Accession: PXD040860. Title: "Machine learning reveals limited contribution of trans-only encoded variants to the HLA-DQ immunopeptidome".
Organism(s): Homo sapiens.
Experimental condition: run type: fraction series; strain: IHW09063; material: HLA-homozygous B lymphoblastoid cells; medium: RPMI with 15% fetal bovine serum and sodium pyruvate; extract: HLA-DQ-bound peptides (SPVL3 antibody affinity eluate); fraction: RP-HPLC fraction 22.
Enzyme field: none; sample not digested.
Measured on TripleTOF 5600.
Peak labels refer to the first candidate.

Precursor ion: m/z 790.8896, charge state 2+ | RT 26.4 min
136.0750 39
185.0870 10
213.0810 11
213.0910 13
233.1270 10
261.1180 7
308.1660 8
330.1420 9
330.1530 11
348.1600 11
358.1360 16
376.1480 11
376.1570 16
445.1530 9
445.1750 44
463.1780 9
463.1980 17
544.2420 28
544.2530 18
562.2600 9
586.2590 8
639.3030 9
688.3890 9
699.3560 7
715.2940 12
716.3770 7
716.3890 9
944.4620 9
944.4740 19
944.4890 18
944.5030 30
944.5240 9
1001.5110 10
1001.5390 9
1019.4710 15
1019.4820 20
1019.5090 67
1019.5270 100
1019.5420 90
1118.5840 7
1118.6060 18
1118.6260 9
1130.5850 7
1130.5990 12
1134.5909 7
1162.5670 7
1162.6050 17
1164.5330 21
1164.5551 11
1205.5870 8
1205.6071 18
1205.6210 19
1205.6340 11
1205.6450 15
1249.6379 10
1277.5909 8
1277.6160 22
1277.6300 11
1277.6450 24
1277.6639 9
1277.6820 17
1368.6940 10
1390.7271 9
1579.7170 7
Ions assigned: 136.0750: immonium Y, 185.0870: a2, 213.0910: b2, 348.1600: a3, 358.1360: b3-H2O, 376.1480: b3, 445.1750: b4-H2O, 463.1780: b4, 544.2420: b5-H2O, 562.2600: b5, 639.3030: b11^2, 716.3770: PARDYL internal, 1001.5110: y9-H2O, 1019.5090: y9, 1118.5840: y10, 1164.5330: b10, 1205.6210: y11, 1249.6379: a11, 1277.6160: b11, 1368.6940: y12, 1390.7271: b12
Match: DPYSVPARDYLIDG
ID confidence: 0.99
Intensity explained: 35%
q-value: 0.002
Protein's organism: Homo sapiens
Stretches of unproven order: D1-P2, P6-Y10, D13-G14